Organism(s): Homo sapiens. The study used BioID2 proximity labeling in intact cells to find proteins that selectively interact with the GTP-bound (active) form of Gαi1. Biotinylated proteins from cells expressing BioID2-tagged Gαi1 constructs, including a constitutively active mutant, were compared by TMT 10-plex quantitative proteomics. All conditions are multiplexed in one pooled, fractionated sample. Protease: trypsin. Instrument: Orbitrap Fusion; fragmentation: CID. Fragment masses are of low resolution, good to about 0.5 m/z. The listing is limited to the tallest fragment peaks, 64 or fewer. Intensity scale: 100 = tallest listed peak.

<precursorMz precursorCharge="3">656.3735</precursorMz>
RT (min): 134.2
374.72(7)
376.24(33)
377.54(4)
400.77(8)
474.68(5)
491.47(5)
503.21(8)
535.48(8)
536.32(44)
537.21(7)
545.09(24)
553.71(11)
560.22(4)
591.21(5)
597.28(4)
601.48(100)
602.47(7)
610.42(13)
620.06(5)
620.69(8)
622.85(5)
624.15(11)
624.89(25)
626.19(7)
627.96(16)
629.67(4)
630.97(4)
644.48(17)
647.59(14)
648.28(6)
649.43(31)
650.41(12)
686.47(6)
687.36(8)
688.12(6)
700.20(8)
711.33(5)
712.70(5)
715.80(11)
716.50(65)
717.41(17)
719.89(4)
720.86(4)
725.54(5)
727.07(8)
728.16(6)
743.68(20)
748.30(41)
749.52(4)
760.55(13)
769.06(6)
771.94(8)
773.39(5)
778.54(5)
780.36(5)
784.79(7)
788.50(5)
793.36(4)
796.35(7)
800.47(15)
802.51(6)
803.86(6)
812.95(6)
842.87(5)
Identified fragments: 376.24 = y1; 503.21 = b7(2+); 536.32 = y2; 537.21 = y2 iso1; 553.71 = b8(2+); 601.48 = b9-H2O(2+); 610.42 = b9(2+); 649.43 = y3; 650.41 = y3 iso1; 716.50 = b11(2+); 748.30 = y4
Top candidate: [+229.1629]-SQTLSQMTIVLC[+57.0215]K[+229.1629] (90%)
Mods: a TMT 6/10/11-plex tag on the N-terminus, carbamidomethylation on C12 and a TMT 6/10/11-plex tag on K13; Theoretical neutral mass: 1966.0997 Da; Mass error: -0.5 ppm; Share of listed intensity explained: 46%; Bond coverage: 6 of 12; Protein match: Protein FAM114A2 (FAM114A2, Q9NRY5); Position in protein: 414-426; Observed mass: 1966.099 Da; Residues the ladder does not order: S1-M7